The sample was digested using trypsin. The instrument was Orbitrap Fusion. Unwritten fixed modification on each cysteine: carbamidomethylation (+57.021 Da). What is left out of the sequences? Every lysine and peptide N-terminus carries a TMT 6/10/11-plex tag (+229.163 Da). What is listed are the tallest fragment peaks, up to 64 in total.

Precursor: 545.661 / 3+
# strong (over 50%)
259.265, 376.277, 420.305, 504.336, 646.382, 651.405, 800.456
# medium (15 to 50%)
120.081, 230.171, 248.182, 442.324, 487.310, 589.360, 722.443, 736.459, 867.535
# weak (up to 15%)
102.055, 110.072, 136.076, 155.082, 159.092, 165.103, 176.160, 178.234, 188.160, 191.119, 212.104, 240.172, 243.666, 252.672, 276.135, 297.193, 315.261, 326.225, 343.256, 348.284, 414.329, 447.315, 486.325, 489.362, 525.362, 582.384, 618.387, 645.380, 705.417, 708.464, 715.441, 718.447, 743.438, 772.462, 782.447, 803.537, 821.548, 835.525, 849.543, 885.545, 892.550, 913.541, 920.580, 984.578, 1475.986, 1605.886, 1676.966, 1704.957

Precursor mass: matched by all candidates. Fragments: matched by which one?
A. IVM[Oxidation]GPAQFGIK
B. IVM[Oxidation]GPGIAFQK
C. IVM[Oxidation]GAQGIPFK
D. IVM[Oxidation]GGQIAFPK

B fits best. Matches among the b and y ions: 8 for A, 15 for B, 5 for C and 5 for D.

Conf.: 99%
Peaks accounted for:
- b4, 646.382
- b6, 800.456
- y1, 376.277
- y3, 651.405
- y2, 504.336
- y4, 722.443
- b3, 589.360
- b6-CH4SO, 736.459
- y2-NH3, 487.310
- whole tag, 230.171
- imm. F, 120.081
- b2, 442.324
- a7, 885.545
- b1, 343.256
- b4-CH4SO, 582.384
- b7, 913.541
- b5, 743.438
- b8, 984.578
- b3-CH4SO, 525.362
- a1, 315.261
- b7-CH4SO, 849.543
- a6, 772.462
- b8-CH4SO, 920.580
- internal GPG, 212.104
- internal GP, 155.082
- y6, 892.550
- a2, 414.329
- a5, 715.441
- y5, 835.525
- b6-H2O, 782.447
- y2-H2O, 486.325
- y4-NH3, 705.417
- a4, 618.387
- internal FQ, 276.135
- y2++, 252.672